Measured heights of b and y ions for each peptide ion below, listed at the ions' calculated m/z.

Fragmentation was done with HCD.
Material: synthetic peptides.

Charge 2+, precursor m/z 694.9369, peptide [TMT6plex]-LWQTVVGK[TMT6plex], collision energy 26
(343.2543,100) b1
(433.2972,100) y2
(529.3336,50) b2
(532.3656,100) y3
(657.3922,50) b3
(732.4817,50) y5
(860.5403,50) y6
(1046.6196,100) y7

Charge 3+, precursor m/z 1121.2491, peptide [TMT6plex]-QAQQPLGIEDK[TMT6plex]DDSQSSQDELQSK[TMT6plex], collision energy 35
(358.2288,70) b1
(376.2757,37) y1
(429.2659,47) b2
(463.3078,50) y2
(557.3245,73) b3
(591.3663,40) y3
(685.3831,100) b4
(704.4504,27) y4
(833.4930,40) y5
(891.4935,17) b12(2+)
(895.5199,13) b6
(948.5200,17) y6
(949.0070,33) b13(2+)
(952.5413,13) b7
(1027.0261,40) y14(2+)
(1065.6254,10) b8
(1076.5785,10) y7
(1084.5396,7) y15(2+)
(1100.0684,7) b16(2+)
(1149.0609,7) y16(2+)
(1163.6106,10) y8
(1194.6680,13) b9
(1234.1136,10) y18(2+)
(1250.6426,20) y9
(1265.1271,13) b19(2+)
(1309.6949,23) b10
(1329.6484,10) b20(2+)
(1339.1820,37) y20(2+)
(1386.1904,10) b21(2+)
(1465.7332,30) y11
(1502.7592,10) y23(2+)
(1580.7601,17) y12

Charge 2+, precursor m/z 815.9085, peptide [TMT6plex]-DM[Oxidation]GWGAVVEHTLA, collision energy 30
(304.1867,2) y3
(345.1971,9) b1
(441.2456,25) y4
(492.2325,2) b2
(549.2540,2) b3
(570.2882,8) y5
(664.3188,70) b10(2+)
(669.3566,7) y6
(714.8426,100) b11(2+)
(735.3333,8) b4
(768.4250,2) y7
(771.3846,30) b12(2+)
(792.3548,3) b5
(863.3919,21) b6
(962.4603,35) b7
(1061.5287,28) b8
(1082.5629,2) y10
(1190.5713,56) b9
(1327.6302,2) b10

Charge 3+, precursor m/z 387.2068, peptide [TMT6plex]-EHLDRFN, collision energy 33
(133.0608,4) y1
(248.6395,27) b2(2+)
(280.1292,4) y2
(359.2128,100) b1
(362.6950,9) b4(2+)
(401.2037,3) y6(2+)
(436.2303,15) y3
(440.7455,7) b5(2+)
(496.2717,65) b2
(551.2573,55) y4
(664.3413,29) y5

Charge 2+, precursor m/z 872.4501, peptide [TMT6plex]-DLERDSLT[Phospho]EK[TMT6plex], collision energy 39
(345.1971,67) b1
(376.2757,100) y1
(458.2812,21) b2
(473.2456,4) b6(2+)
(505.3183,56) y2
(587.3238,33) b3
(743.4249,24) b4
(858.4518,54) b5
(886.4484,8) y5
(945.4839,14) b6
(1058.5680,7) b7
(1399.7031,6) y9

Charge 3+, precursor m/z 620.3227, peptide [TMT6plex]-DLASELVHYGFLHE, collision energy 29
(148.0604,6) y1
(285.1194,57) y2
(345.1971,2) b1
(398.2034,6) y3
(451.7114,71) y7(2+)
(458.2812,2) b2
(501.2456,12) y8(2+)
(529.3184,11) b3
(545.2719,3) y4
(547.8058,80) b8(2+)
(557.7877,7) y9(2+)
(602.2933,30) y5
(616.3503,9) b4
(629.3375,33) b9(2+)
(657.8482,36) b10(2+)
(665.8250,2) y11(2+)
(731.3824,88) b11(2+)
(745.3929,61) b5
(765.3566,48) y6
(787.9244,100) b12(2+)
(856.4539,3) b13(2+)
(858.4770,59) b6
(902.4155,44) y7
(957.5454,63) b7
(1001.4839,10) y8

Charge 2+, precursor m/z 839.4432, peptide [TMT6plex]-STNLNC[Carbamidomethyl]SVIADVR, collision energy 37
(175.1190,20) y1
(274.1874,100) y2
(317.2022,8) b1
(389.2143,2) y3
(418.2499,5) b2
(460.2369,3) y8(2+)
(532.2928,13) b3
(573.3355,2) y5
(645.3769,8) b4
(672.4039,1) y6
(759.4359,7) y7
(919.4666,5) y8
(1006.4825,6) b7
(1033.5095,3) y9
(1105.5509,5) b8
(1146.5936,1) y10
(1218.6350,2) b9
(1260.6365,1) y11
(1361.6842,2) y12
(1404.6991,5) b11
(1503.7675,1) b12

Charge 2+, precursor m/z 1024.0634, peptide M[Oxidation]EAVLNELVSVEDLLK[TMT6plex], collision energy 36
(277.0853,59) b2
(348.1224,100) b3
(376.2757,76) y1
(447.1908,36) b4
(489.3598,36) y2
(602.4438,47) y3
(717.4708,29) y4
(846.5134,34) y5
(945.5818,15) y6
(1032.6139,81) y7
(1131.6823,38) y8
(1244.7664,20) y9
(1373.8090,9) y10
(1487.8518,6) y11
(1600.9359,17) y12